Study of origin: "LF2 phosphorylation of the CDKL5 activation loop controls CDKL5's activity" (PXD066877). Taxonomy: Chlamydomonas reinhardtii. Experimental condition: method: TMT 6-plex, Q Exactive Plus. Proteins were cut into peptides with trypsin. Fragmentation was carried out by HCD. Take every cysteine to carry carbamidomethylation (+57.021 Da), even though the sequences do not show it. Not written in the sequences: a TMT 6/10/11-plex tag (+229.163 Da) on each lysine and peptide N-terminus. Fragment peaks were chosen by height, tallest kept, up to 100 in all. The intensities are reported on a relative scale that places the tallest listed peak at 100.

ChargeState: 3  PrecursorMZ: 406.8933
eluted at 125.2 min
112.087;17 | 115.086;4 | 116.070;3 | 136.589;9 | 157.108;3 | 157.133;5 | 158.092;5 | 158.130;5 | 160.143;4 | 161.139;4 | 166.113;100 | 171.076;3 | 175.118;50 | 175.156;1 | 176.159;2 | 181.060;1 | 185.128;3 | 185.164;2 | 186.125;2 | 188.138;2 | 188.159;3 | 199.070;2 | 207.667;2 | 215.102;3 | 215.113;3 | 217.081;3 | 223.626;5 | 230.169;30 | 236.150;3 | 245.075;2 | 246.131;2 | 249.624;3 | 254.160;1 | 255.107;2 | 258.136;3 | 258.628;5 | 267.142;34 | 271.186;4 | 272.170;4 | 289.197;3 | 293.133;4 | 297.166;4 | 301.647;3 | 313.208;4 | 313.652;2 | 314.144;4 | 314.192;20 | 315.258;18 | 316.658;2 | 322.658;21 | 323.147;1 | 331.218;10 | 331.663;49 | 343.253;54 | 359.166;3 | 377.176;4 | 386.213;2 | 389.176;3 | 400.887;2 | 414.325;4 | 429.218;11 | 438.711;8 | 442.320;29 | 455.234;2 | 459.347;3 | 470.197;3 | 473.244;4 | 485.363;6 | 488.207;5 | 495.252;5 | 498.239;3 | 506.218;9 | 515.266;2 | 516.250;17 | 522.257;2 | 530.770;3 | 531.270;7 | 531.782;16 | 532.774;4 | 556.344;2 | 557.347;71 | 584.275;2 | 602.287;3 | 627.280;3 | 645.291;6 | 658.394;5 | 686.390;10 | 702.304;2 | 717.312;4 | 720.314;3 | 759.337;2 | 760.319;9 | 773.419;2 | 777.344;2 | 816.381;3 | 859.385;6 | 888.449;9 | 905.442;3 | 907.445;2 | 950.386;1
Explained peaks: 112.087 [Imm-R-NH3], 157.108 [y1-H2O], 158.092 [y1-NH3], 166.113 [y2 2+], 175.118 [y1], 199.070 [int ES-H2O], 215.102 [int VD], 215.113 [y3-NH3 2+], 217.081 [int ES], 223.626 [y3 2+], 230.169 [whole tag], 245.075 [int DE], 258.136 [y4-H2O 2+], 258.628 [y4-NH3 2+], 267.142 [y4 2+], 313.208 [y2-H2O], 314.192 [y2-NH3], 315.258 [a1], 322.658 [y5-H2O 2+], 323.147 [y5-NH3 2+], 331.218 [y2], 331.663 [y5 2+], 343.253 [b1], 359.166 [int SDR], 389.176 [y6 2+], 400.887 [prec-H2O 3+], 414.325 [a2], 429.218 [y3-NH3], 438.711 [y7 2+], 442.320 [b2], 488.207 [int ESDR], 515.266 [y4-H2O], 516.250 [y4-NH3], 557.347 [b3], 645.291 [y5-NH3], 658.394 [a4], 686.390 [b4], 759.337 [y6-H2O], 760.319 [y6-NH3], 773.419 [b5], 777.344 [y6], 859.385 [y7-NH3], 888.449 [b6]
Best match: LVDESDRR
Conf.: high, 99%
PTMs: only the fixed ones; Error: +1.1 ppm; Backbone bonds with an ion: 7 of 7; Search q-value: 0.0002; Observed mass: 1217.658 Da